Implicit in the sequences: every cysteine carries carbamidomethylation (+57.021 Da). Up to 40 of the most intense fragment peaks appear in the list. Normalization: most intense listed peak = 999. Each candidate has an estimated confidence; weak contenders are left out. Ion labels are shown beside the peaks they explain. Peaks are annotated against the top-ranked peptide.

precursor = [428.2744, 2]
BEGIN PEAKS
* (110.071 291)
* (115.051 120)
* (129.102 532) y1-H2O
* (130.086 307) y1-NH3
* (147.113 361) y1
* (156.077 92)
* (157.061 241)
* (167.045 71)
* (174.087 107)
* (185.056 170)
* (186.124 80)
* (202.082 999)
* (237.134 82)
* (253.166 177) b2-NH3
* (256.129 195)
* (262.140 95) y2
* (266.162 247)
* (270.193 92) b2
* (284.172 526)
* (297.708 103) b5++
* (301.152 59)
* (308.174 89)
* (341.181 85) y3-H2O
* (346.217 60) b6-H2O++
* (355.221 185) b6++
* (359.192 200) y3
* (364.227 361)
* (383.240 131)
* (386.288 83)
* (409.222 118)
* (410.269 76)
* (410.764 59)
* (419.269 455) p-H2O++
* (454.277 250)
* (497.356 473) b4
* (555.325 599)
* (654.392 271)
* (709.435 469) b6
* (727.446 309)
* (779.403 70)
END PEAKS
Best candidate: IRVKPDK (firm)
Monoisotopic mass: 854.5338 Da
Precursor error: +0.5 ppm
Order taken from the database: I1-R2, V3-K4
Likely interfering peptide: SNVTAVHK, charge 2, m/z 428.24; its peaks: b2 202.082, y2 284.172, b3 301.152, y3 383.240, y4 454.277, y5 555.325, y6 654.392

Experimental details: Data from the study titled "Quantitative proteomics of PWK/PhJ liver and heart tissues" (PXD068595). Organism(s): Mus musculus. Experimental condition: strain: PWK/PhJ; material: heart. Cleavage enzyme: trypsin. Setup: Orbitrap Exploris 480, HCD.